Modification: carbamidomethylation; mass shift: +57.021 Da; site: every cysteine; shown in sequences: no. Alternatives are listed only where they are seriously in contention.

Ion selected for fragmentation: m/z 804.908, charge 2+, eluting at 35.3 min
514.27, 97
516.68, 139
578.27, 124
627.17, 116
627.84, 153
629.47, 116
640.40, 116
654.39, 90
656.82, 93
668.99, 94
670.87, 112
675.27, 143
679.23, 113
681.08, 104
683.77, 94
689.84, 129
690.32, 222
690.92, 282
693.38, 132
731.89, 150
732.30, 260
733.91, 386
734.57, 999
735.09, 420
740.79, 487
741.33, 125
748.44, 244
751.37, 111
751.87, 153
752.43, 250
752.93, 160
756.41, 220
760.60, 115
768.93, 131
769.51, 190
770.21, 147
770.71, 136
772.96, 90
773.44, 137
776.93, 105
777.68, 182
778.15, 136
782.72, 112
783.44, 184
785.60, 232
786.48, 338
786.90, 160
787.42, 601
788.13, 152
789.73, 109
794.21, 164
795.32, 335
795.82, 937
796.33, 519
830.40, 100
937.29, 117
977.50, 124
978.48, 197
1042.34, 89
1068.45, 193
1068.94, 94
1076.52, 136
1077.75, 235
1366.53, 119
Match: EIIGKMEDDRFQK
Est. probability: 0.99
Theoretical neutral mass: 1607.7977 Da | Intensity explained: 18% | Bond coverage: 6 of 12 | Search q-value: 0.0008
Fragment ions:
578.27 → y4
654.39 → b6-18
693.38 → y5
740.79 → y12^2
783.44 → b7-18
795.82 → parent-18^2
937.29 → y7
1068.45 → y8
1366.53 → y11

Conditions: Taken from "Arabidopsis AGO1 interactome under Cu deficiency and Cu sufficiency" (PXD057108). The biological material was derived from Arabidopsis thaliana. Sample conditions: strain: Col-0; material: seedlings; time: 12 days growth; extract: Strep-Tactin affinity purification of TST-AGO1 complexes. The proteins were cleaved with trypsin. MS/MS on Orbitrap Fusion, fragmentation by CID. The fragment scans are low resolution (about ±0.5 m/z).